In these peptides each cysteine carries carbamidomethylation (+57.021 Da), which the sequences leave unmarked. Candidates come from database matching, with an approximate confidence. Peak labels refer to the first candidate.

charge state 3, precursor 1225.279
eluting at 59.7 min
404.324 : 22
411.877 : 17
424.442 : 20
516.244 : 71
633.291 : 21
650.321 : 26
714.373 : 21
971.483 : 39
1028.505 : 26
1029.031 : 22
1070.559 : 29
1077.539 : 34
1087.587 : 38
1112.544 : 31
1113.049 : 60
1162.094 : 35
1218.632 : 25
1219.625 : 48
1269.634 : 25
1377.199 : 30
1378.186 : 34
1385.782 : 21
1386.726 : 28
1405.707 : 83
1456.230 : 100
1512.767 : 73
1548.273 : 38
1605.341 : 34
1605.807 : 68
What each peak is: 516.244 y4+, 633.291 b6-NH3+, 650.321 b6+, 714.373 y6+, 971.483 y9+, 1028.505 y19++, 1070.559 y10+, 1112.544 y21++, 1113.049 y21++ M+1, 1162.094 y22++, 1218.632 y23++, 1219.625 prec-NH3+++, 1377.199 y26++, 1405.707 y27++, 1456.230 y28++, 1512.767 y29++, 1548.273 y30++, 1605.341 y31++
Ranking:
1) STLYNALTGSETLVAPHPFSTTESVVGEAVVPDER	90%
Modified residues: none
Formula: C161H253N41O57
Explained intensity: 70%
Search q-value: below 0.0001
Organism: Ferrimicrobium acidiphilum
Measured neutral mass: 3672.815 Da

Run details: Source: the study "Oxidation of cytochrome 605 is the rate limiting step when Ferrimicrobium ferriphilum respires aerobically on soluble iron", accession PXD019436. The sample analysed here came from Ferrimicrobium acidiphilum DSM 19497. Experimental condition: strain: DSM 19497; material: cells. Digestion enzyme: trypsin. The mass spectrometer used was Orbitrap Fusion, with HCD as the fragmentation method.